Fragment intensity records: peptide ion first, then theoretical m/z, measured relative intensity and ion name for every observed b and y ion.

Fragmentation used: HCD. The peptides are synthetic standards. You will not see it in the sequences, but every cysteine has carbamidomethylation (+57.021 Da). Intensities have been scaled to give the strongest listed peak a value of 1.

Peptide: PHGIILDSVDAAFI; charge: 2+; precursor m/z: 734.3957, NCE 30
132.102|0.080 (y1),
235.119|0.060 (b2),
279.170|0.570 (y2),
292.140|0.060 (b3),
405.224|0.050 (b4),
417.229|0.070 (b8 2+),
518.309|0.180 (b5),
524.277|1.000 (b10 2+),
559.796|0.460 (b11 2+),
595.314|0.050 (b12 2+),
631.393|0.120 (b6),
746.420|0.130 (b7),
833.452|0.130 (b8),
932.520|0.100 (b9),
1047.547|0.190 (b10),
1118.584|0.280 (b11),
1189.621|0.810 (b12),
1336.690|0.070 (b13)

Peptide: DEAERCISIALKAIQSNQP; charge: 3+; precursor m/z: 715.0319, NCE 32
116.071|1.000 (y1),
244.129|0.040 (y2),
245.077|0.130 (b2),
316.114|0.030 (b3),
381.148|0.040 (b6 2+),
437.690|0.010 (b7 2+),
481.206|0.120 (b8 2+),
537.748|0.030 (b9 2+),
573.263|0.090 (y5),
601.258|0.020 (b5),
629.808|0.030 (b11 2+),
693.856|0.020 (b12 2+),
729.375|0.350 (b13 2+),
761.288|0.080 (b6),
771.919|0.030 (y14 2+),
785.917|0.150 (b14 2+),
849.946|0.070 (b15 2+),
874.372|0.130 (b7),
893.462|0.040 (b16 2+),
950.483|0.130 (b17 2+),
961.404|0.160 (b8),
1014.531|0.110 (y18 2+),
1074.488|0.190 (b9),
1145.526|0.180 (b10),
1258.610|0.220 (b11),
1386.705|0.030 (b12)

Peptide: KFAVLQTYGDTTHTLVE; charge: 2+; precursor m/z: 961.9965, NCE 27
148.060|0.030 (y1),
247.129|0.090 (y2),
276.171|0.100 (b2),
347.208|0.120 (b3),
360.213|0.020 (y3),
446.276|0.300 (b4),
461.261|0.050 (y4),
559.360|0.280 (b5),
598.320|0.140 (y5),
687.419|0.170 (b6),
699.367|0.050 (y6),
731.870|0.300 (b13 2+),
782.394|1.000 (b14 2+),
788.466|0.120 (b7),
788.896|0.010 (y14 2+),
800.415|0.090 (y7),
824.415|0.030 (y15 2+),
838.936|0.740 (b15 2+),
888.470|0.960 (b16 2+),
897.949|0.040 (y16 2+),
915.442|0.030 (y8),
951.530|0.100 (b8),
972.463|0.140 (y9),
1008.551|0.030 (b9),
1123.578|0.080 (b10),
1135.527|0.090 (y10),
1224.626|0.020 (b11),
1236.574|0.120 (y11),
1325.674|0.060 (b12),
1364.633|0.040 (y12),
1477.717|0.030 (y13)

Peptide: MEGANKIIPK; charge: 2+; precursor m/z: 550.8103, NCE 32
147.113|0.120 (y1),
244.166|1.000 (y2),
261.090|0.230 (b2),
318.112|0.090 (b3),
357.250|0.090 (y3),
420.769|0.200 (y8 2+),
485.290|0.150 (y9 2+),
503.192|0.050 (b5),
631.287|0.080 (b6),
712.472|0.050 (y6),
744.371|0.240 (b7),
840.530|0.410 (y8),
857.455|0.400 (b8),
969.573|0.180 (y9)

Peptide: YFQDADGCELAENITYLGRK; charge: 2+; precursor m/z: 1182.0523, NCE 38
311.139|0.520 (b2),
360.235|0.660 (y3),
439.198|0.160 (b3),
473.319|0.400 (y4),
554.225|0.160 (b4),
636.383|0.580 (y5),
737.430|0.770 (y6),
850.515|0.410 (y7),
964.557|0.630 (y8),
1093.600|0.610 (y9),
1164.637|1.000 (y10),
1277.721|0.660 (y11),
1406.764|0.370 (y12),
1566.794|0.130 (y13),
1623.816|0.290 (y14)

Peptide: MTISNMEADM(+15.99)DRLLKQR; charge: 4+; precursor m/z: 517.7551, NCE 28
233.095|0.150 (b2),
397.549|0.020 (y9 3+),
407.275|0.030 (y6 2+),
421.228|0.020 (y10 3+),
507.922|0.040 (y12 3+),
538.306|0.070 (y8 2+),
547.254|0.060 (b5),
574.947|0.120 (y14 3+),
595.819|0.210 (y9 2+),
612.642|0.120 (y15 3+),
631.338|0.770 (y10 2+),
646.324|0.030 (y16 3+),
678.295|0.040 (b6),
695.859|0.640 (y11 2+),
761.379|0.270 (y12 2+),
818.401|0.240 (y13 2+),
861.917|1.000 (y14 2+)

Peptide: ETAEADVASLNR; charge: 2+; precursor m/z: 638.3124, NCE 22
175.119|0.050 (y1),
231.098|0.160 (b2),
289.162|0.180 (y2),
302.135|0.110 (b3),
402.246|0.140 (y3),
431.177|0.180 (b4),
487.749|0.050 (y9 2+),
489.278|0.620 (y4),
502.214|0.130 (b5),
523.267|0.160 (y10 2+),
560.315|1.000 (y5),
573.791|0.050 (y11 2+),
617.241|0.100 (b6),
659.383|0.340 (y6),
716.310|0.120 (b7),
774.410|0.650 (y7),
787.347|0.080 (b8),
845.448|0.610 (y8),
874.379|0.020 (b9),
974.490|0.200 (y9),
1045.527|0.220 (y10)

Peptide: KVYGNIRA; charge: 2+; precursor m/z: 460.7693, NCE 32
228.171|0.050 (b2),
359.240|0.010 (y3),
473.283|0.020 (y4),
530.305|0.190 (y5),
693.368|1.000 (y6),
792.436|0.430 (y7)

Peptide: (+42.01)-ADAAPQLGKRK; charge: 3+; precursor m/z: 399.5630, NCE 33
147.113|0.020 (y1),
229.082|0.150 (b2),
300.119|0.070 (b3),
303.214|0.040 (y2),
365.240|0.060 (y6 2+),
413.767|1.000 (y7 2+),
431.309|0.020 (y3),
449.285|0.200 (y8 2+),
484.804|0.060 (y9 2+),
488.330|0.240 (y4),
542.317|0.090 (y10 2+),
601.414|0.340 (y5),
729.473|0.210 (y6),
826.526|0.380 (y7),
897.563|0.030 (y8)

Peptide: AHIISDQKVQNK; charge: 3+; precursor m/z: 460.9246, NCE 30
147.113|0.100 (y1),
195.111|0.030 (y3 2+),
209.103|1.000 (b2),
261.156|0.170 (y2),
308.692|0.060 (y5 2+),
322.187|0.500 (b3),
372.722|0.120 (y6 2+),
389.214|0.100 (y3),
430.235|0.050 (y7 2+),
473.751|0.200 (y8 2+),
488.283|0.310 (y4),
522.303|0.040 (b5),
530.293|0.300 (y9 2+),
586.835|0.250 (y10 2+),
616.378|0.070 (y5),
637.330|0.190 (b6),
744.436|0.040 (y6),
765.389|0.050 (b7),
946.495|0.210 (y8)

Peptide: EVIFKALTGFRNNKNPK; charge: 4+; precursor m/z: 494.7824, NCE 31
147.113|0.110 (y1),
229.118|0.120 (b2),
244.166|0.500 (y2),
358.208|0.100 (y3),
358.865|0.040 (y9 3+),
392.548|0.140 (y10 3+),
401.247|0.060 (b7 2+),
430.242|0.010 (y11 3+),
435.749|0.020 (y7 2+),
480.282|0.010 (b9 2+),
496.620|0.420 (y13 3+),
509.283|0.080 (y8 2+),
537.794|0.620 (y9 2+),
540.307|0.110 (b14 3+),
545.642|0.690 (y14 3+),
578.321|0.020 (b15 3+),
583.337|0.460 (y15 3+),
588.318|1.000 (y10 2+),
600.346|0.040 (y5),
616.360|0.050 (y16 3+),
617.366|0.010 (b5),
644.860|0.280 (y11 2+),
680.378|0.860 (y12 2+),
688.403|0.020 (b6),
714.389|0.010 (y6),
744.426|0.340 (y13 2+),
817.960|0.100 (y14 2+)

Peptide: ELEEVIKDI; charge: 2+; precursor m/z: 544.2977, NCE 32
132.102|0.110 (y1),
243.134|0.290 (b2),
247.129|0.180 (y2),
294.192|0.030 (y5 2+),
372.177|0.090 (b3),
375.224|1.000 (y3),
488.308|0.490 (y4),
501.219|0.080 (b4),
587.376|0.240 (y5),
600.288|0.050 (b5),
716.419|0.270 (y6),
845.461|0.270 (y7),
956.494|0.040 (b8),
958.546|0.020 (y8)